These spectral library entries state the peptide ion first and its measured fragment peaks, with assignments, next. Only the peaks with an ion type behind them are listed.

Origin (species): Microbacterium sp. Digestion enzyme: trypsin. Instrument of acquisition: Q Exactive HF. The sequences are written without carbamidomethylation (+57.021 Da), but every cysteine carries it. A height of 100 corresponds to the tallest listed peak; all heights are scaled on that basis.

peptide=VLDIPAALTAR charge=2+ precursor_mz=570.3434
86.10 <46> (immonium L/I)
141.10 <4> (int. PA-CO)
169.10 <4> (int. PA)
175.12 <11> (y1)
185.17 <64> (a2)
201.12 <23> (int. LD-CO)
213.16 <42> (b2)
229.12 <7> (int. LD)
240.13 <5> (int. PAA)
328.19 <100> (b3)
531.33 <4> (y5)
602.37 <5> (y6)
699.42 <89> (y7)
812.50 <5> (y8)
927.53 <11> (y9)
Match confidence: near certain

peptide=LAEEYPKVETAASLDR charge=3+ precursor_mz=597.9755
136.08 <35> (immonium Y)
145.10 <4> (int. TA-CO)
157.13 <100> (a2)
173.09 <12> (int. TA)
175.12 <49> (y1)
185.13 <75> (b2)
201.09 <32> (int. AE)
226.15 <67> (int. PK)
231.10 <4> (int. ET)
241.08 <8> (int. EE-H2O)
259.09 <27> (int. EE)
273.12 <4> (y2-NH3)
290.15 <7> (y2)
314.17 <11> (b3)
325.22 <11> (int. PKV)
330.13 <21> (int. AEE)
389.22 <4> (int. YPK)
403.23 <8> (y3)
443.21 <4> (b4)
454.27 <10> (int. PKVE)
490.26 <37> (y4)
561.30 <46> (y5)
632.34 <24> (y6)
733.38 <34> (y7)
844.41 <4> (y8-H2O)
862.42 <40> (y8)
961.49 <51> (y9)
1089.60 <11> (y10)
1186.64 <40> (y11)
Match confidence: near certain

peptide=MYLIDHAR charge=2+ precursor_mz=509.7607
86.10 <100> (immonium L/I)
104.05 <43> (immonium M)
110.07 <30> (immonium H)
136.08 <30> (immonium Y)
175.12 <42> (y1)
246.16 <7> (y2)
267.12 <77> (a2)
295.11 <30> (b2)
383.22 <40> (y3)
498.24 <13> (y4)
611.33 <26> (y5)
724.41 <47> (y6)
887.48 <8> (y7)
Match confidence: near certain